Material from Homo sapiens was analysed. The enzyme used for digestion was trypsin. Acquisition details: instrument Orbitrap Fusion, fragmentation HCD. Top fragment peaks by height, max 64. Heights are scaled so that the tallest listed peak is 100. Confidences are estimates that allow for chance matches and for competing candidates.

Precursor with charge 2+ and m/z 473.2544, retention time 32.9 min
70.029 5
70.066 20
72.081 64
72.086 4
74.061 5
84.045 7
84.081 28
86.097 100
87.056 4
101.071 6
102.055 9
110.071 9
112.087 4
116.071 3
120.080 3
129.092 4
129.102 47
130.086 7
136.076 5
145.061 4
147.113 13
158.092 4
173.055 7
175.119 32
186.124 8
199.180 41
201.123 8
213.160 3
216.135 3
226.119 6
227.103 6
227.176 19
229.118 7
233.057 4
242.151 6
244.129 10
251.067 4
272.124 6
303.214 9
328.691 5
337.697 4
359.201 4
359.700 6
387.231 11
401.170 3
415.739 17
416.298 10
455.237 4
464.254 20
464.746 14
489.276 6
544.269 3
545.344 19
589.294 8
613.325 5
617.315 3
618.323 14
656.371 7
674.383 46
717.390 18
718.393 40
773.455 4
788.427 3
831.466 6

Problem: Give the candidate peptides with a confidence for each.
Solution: DGVEIEKR
Reliability: 98%

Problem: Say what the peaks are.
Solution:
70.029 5 none
70.066 20 none
72.081 64 imm V
72.086 4 none
74.061 5 none
84.045 7 imm E-H2O
84.081 28 imm K-NH3
86.097 100 imm L/I
87.056 4 none
101.071 6 none
102.055 9 imm E
110.071 9 none
112.087 4 imm R-NH3
116.071 3 none
120.080 3 none
129.092 4 none
129.102 47 none
130.086 7 none
136.076 5 none
145.061 4 a2
147.113 13 none
158.092 4 y1-NH3
173.055 7 b2
175.119 32 y1
186.124 8 none
199.180 41 none
201.123 8 int(VE-CO)
213.160 3 none
216.135 3 none
226.119 6 none
227.103 6 none
227.176 19 none
229.118 7 int(VE)
233.057 4 none
242.151 6 none
244.129 10 a3
251.067 4 none
272.124 6 b3
303.214 9 y2
328.691 5 y5-H2O²⁺
337.697 4 y5²⁺
359.201 4 none
359.700 6 none
387.231 11 y6²⁺
401.170 3 b4
415.739 17 y7²⁺
416.298 10 none
455.237 4 none
464.254 20 prec-H2O²⁺
464.746 14 prec-NH3²⁺
489.276 6 none
544.269 3 none
545.344 19 y4
589.294 8 none
613.325 5 none
617.315 3 none
618.323 14 none
656.371 7 y5-H2O
674.383 46 y5
717.390 18 none
718.393 40 none
773.455 4 y6
788.427 3 none
831.466 6 none

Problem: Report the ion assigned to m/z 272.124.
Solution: Peak at m/z 272.124, assigned b3: the first 3 residues (DGV), charge 1+.

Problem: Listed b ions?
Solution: b2, b3 and b4.